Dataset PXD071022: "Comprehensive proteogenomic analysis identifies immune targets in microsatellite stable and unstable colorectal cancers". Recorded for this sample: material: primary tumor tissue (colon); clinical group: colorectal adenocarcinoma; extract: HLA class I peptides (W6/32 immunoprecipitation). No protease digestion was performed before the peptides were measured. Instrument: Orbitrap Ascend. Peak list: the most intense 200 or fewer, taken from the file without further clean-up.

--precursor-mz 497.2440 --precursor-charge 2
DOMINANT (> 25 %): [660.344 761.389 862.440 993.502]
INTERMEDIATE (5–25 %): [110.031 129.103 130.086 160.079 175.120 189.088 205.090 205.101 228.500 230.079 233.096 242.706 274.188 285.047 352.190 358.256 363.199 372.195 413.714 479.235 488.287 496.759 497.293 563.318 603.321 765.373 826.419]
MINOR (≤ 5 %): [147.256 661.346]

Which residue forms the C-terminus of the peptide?
Arginine (R)

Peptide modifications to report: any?
The answer is no.

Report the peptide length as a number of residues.
Peptide length = 9 residues.

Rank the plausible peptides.
  MTTGNNTVR, probability 0.99

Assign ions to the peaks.
y1+ +R = 175.120 | y2+ +V = 274.188 | y5+ +NNT = 603.321 | y6+ +G = 660.344 | y7+ +T = 761.389 | y8+ +T = 862.440 | b2+ +MT = 233.096 | y7-H2O++ = 372.195 | a2+ = 205.101 | y6+ M+1 = 661.346

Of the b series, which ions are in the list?
b2.

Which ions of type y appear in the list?
y1, y2, y5, y6, y7 and y8.

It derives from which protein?
Ubiquitin-conjugating enzyme E2 Z (UBE2Z, Q9H832), residues 168 to 176.

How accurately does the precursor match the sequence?
The calculated value is m/z 497.2427, and the resulting error is +2.5 ppm.